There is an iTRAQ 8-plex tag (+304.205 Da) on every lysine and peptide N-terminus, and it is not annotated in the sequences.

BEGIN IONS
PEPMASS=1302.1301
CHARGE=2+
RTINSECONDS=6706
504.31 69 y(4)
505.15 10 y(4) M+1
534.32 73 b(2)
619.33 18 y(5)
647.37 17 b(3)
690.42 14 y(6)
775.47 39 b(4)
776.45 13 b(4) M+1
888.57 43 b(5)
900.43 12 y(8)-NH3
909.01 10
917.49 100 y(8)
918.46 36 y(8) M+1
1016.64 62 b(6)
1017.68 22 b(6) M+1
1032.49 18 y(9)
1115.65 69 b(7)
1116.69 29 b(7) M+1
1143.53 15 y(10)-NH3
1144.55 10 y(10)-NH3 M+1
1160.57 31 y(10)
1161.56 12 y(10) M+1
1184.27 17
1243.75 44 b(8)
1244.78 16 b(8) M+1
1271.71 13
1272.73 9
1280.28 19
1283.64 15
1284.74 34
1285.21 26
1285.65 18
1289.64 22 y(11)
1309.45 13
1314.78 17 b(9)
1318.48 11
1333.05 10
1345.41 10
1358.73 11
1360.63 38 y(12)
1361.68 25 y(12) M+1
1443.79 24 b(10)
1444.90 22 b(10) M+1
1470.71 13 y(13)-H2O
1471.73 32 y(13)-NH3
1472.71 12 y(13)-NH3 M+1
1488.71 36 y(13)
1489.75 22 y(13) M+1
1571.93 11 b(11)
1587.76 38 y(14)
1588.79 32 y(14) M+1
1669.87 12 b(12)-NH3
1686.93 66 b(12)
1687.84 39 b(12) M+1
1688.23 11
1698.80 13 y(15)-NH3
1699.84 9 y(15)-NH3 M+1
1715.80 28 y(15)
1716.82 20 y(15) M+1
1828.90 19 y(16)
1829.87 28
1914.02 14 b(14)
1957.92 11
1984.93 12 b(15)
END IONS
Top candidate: NDLQLQVQAEQDNLADAEER - 99%
Elemental formula: C100[13C]7H175N32[15N]O42 | Precursor mass error: -12.3 ppm | Share of listed intensity explained: 84% | Cleavages seen: 14 of 19 | Neutral mass: 2602.246 Da | Order not fixed by the main ion series: N1-D2, N13-L14, A17-R20

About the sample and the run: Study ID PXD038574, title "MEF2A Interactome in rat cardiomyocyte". The sample was prepared from Rattus norvegicus. Sample details: strain: Sprague Dawley; material: primary neonatal cardiomyocytes; treatment: anti-Flag immunoprecipitation; medium: DMEM/F12 with 10% fetal bovine serum; mixed conditions: 3 Flag-MEF2A transfected and 3 non-transfected control IPs. Protein digestion was performed with trypsin. The mass spectrometer used was Orbitrap Fusion, with CID as the fragmentation method. Fragment tolerance: 0.5 m/z.